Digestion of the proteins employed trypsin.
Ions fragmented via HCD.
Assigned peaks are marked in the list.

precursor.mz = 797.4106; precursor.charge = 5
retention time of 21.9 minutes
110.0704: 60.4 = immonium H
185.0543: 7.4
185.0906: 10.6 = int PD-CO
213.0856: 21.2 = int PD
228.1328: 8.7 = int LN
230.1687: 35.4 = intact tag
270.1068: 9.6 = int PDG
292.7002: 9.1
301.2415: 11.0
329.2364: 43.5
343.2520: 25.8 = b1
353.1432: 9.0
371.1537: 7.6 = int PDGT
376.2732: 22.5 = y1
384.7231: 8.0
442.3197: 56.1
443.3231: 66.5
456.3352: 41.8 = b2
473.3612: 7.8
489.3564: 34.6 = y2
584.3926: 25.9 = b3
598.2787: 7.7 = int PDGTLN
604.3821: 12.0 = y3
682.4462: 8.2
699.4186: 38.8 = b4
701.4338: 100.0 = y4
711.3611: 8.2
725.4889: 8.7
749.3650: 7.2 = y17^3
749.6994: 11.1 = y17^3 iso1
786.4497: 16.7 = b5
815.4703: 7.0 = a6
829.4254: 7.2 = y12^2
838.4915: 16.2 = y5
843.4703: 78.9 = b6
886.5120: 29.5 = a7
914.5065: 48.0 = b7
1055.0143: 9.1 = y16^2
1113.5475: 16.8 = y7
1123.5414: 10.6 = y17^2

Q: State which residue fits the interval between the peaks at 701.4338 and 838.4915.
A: The difference is 137.0577, which corresponds to histidine (H), residue mass 137.0589.

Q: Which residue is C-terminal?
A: K = lysine.

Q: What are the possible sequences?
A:
1) [+229.1629]-LLQDSGAPDGTLNIIHGQHEAVNFIC[+57.0215]DHPDIK[+229.1629], 0.99

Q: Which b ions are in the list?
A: b1, b2, b3, b4, b5, b6 and b7.